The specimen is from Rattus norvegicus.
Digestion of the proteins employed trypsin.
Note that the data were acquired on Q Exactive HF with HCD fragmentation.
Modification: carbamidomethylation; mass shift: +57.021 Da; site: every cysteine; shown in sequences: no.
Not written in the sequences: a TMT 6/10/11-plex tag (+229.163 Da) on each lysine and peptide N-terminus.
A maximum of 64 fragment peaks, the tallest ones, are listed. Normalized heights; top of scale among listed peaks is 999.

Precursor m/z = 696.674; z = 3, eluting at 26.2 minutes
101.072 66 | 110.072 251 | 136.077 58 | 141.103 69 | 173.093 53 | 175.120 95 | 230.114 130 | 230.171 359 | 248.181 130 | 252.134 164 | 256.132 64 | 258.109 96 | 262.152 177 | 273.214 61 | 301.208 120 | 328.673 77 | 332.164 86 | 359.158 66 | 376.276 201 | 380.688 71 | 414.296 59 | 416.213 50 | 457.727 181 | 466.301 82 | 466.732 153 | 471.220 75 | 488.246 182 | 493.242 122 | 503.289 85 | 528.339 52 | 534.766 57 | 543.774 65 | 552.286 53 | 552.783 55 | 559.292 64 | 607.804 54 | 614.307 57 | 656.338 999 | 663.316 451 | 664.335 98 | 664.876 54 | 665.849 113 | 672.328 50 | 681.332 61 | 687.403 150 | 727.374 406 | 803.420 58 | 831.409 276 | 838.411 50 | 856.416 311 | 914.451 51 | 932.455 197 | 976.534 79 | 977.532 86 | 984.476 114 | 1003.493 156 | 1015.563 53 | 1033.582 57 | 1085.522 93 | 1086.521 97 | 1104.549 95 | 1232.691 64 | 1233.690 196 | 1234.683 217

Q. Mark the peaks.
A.
y(1)+	175.120
y(2)+	262.152
y(4)+	488.246
y(6)+	656.338
y(6)++	328.673
y(7)+	727.374
y(8)+	856.416
y(9)+	984.476
y(10)+	1085.522
b(2)+	503.289
b(3)+	663.316
b(5)+	831.409
b(6)+	932.455
b(7)+	1003.493
b(8)+	1104.549
y(4)-NH3+	471.220
y(8)-H2O+	838.411
b(6)-H2O+	914.451
b(8)-H2O+	1086.521
int. AT	173.093
int. TQ	230.114
int. QE	258.109
int. TQE	359.158
imm Q	101.072
cleaved tag	230.171

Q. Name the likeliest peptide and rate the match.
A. LCCPATATQEAPAPESR
Probability: 99%

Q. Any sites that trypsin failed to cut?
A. None.